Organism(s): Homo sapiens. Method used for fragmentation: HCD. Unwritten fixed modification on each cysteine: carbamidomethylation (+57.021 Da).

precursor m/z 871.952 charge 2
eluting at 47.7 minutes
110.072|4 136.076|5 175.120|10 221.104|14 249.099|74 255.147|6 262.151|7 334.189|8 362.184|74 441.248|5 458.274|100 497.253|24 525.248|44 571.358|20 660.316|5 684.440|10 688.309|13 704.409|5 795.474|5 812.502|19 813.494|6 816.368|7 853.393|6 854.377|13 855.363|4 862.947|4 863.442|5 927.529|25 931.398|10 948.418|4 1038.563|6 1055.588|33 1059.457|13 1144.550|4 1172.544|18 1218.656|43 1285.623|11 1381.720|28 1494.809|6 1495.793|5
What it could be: {"[-17.0265]-QHLYYQDQLLPVSR": "secure"}
Modifications: cyclisation to pyroglutamate on the N-terminus
Calculated monoisotopic mass: 1741.8788 Da
Explained intensity: 93%
Backbone bonds with an ion: 11 of 13
Order taken from the database: Q1-H2, P11-V12
Fragment ions:
y1 175.120
y2 262.151
y4 458.274
y5 571.358
y6 684.440
y7 812.502
y8 927.529
y9 1055.588
y10 1218.656
y11 1381.720
y12 1494.809
b2 249.099
b3 362.184
b4 525.248
b5 688.309
b6 816.368
b7 931.398
b8 1059.457
b9 1172.544
b10 1285.623
y4-NH3 441.248
y7-NH3 795.474
y9-NH3 1038.563
a2 221.104
a3 334.189
a4 497.253
a5 660.316
a9 1144.550
p-H2O++ 862.947
p-NH3++ 863.442
immonium H 110.072
immonium Y 136.076